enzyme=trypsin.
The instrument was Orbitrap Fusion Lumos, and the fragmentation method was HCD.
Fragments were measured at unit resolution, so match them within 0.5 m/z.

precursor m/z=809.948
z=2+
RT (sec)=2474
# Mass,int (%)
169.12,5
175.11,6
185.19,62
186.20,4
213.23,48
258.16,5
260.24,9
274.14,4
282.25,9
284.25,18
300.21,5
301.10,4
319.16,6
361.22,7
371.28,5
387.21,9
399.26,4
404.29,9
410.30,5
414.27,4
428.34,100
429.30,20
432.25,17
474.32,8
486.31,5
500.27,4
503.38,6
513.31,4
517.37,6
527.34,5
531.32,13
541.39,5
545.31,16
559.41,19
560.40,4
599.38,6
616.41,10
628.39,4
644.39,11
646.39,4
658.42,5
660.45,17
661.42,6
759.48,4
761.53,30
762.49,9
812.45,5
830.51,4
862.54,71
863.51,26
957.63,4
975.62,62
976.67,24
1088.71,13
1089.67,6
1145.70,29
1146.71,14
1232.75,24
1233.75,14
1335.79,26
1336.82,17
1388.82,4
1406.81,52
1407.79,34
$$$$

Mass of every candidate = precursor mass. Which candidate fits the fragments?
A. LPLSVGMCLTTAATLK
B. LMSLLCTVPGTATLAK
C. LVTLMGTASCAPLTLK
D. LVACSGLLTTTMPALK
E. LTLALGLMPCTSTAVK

It's D: LVACSGLLTTTMPALK. Matched b and y ions per candidate: 4 for A, 7 for B, 7 for C, 20 for D and 2 for E.

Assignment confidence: 99%
Fragment matches:
a2 185.19
b2 213.23
y2 260.24
b3 284.25
b4 387.21
y4-H2O 410.30
y4 428.34
y4 M+1 429.30
b5 474.32
a6 503.38
b6-H2O 513.31
b6 531.32
y5-H2O 541.39
y10^2 545.31
y5 559.41
y5 M+1 560.40
a7 616.41
b7 644.39
y6 660.45
y6 M+1 661.42
y7 761.53
y7 M+1 762.49
a9 830.51
y8 862.54
y8 M+1 863.51
y9-H2O 957.63
y9 975.62
y9 M+1 976.67
y10 1088.71
y10 M+1 1089.67
y11 1145.70
y11 M+1 1146.71
y12 1232.75
y12 M+1 1233.75
y13 1335.79
y13 M+1 1336.82
y14-H2O 1388.82
y14 1406.81
y14 M+1 1407.79